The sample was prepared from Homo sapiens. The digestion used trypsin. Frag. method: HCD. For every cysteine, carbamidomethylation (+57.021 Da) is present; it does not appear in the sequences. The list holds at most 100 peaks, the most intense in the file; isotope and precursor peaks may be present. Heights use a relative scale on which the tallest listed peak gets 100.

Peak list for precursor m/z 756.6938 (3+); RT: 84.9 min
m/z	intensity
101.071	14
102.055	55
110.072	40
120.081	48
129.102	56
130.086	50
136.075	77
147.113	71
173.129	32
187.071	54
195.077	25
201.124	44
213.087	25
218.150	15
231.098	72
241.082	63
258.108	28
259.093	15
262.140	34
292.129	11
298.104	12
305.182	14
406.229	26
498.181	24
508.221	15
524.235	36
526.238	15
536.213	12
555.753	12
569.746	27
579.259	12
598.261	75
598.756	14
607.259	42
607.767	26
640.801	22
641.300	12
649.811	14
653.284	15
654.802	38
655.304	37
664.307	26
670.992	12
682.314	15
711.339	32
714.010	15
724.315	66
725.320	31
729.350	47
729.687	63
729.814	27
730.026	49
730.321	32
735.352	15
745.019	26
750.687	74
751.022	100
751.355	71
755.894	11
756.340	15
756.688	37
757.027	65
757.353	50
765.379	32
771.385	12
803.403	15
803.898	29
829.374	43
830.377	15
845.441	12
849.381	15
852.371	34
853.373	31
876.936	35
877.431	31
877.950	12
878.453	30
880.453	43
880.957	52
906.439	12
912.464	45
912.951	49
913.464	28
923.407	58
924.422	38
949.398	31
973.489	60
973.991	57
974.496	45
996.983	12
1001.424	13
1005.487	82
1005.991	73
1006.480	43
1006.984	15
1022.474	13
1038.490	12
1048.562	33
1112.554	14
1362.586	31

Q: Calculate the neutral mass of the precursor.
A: 2267.060 Da, found by subtracting 1.00728 from the m/z and multiplying the difference by 3.

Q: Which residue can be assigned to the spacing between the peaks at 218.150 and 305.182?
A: Peak-to-peak difference 87.032; matches serine (S), residue mass 87.032.

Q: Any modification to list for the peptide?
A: Yes. The peptide carries the following: oxidation on M15.

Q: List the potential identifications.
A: EEGEAFAREHGLIFM(+15.99)ETSAK (confident)

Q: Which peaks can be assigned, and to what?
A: 102.055 (a1) | 110.072 (H immonium) | 120.081 (F immonium) | 129.102 (y1-H2O) | 130.086 (y1-NH3) | 147.113 (y1) | 187.071 (int EG) | 201.124 (y2-NH3) | 218.150 (y2) | 231.098 (a2) | 241.082 (b2-H2O) | 258.108 (int GEA) | 259.093 (b2) | 298.104 (b3-H2O) | 305.182 (y3) | 406.229 (y4) | 498.181 (b5-H2O) | 569.746 (b10-H2O^2+) | 598.261 (b11-H2O^2+) | 607.259 (b11^2+) | 654.802 (b12-H2O^2+) | 655.304 (b12-H2O^2+ isotope) | 664.307 (y6-H2O) | 682.314 (y6) | 711.339 (b13-H2O^2+) | 750.687 (precursor-H2O^3+) | 751.022 (precursor-H2O^3+ isotope) | 751.355 (precursor-H2O^3+ 2nd isotope) | 756.688 (precursor^3+) | 757.027 (precursor^3+ isotope) | 765.379 (y7-CH4SO) | 803.403 (y14^2+) | 803.898 (y14^2+ isotope) | 829.374 (y7) | 830.377 (y7 isotope) | 876.936 (y15^2+) | 877.431 (y15^2+ isotope) | 912.464 (y16^2+) | 923.407 (b16-NH3^2+) | 973.489 (y18-CH4SO^2+) | 973.991 (y18-CH4SO^2+ isotope) | 974.496 (y18-CH4SO^2+ 2nd isotope) | 996.983 (y18-NH3^2+) | 1001.424 (b9-H2O) | 1005.487 (y18^2+) | 1005.991 (y18^2+ isotope) | 1048.562 (y10-CH4SO) | 1112.554 (y10)

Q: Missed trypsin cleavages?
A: Uncut after R8; total 1.

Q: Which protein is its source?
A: Ras-related protein Rab-2A (RAB2A, P61019), residues 132 to 151; the same sequence is also encoded elsewhere (other genes: 1).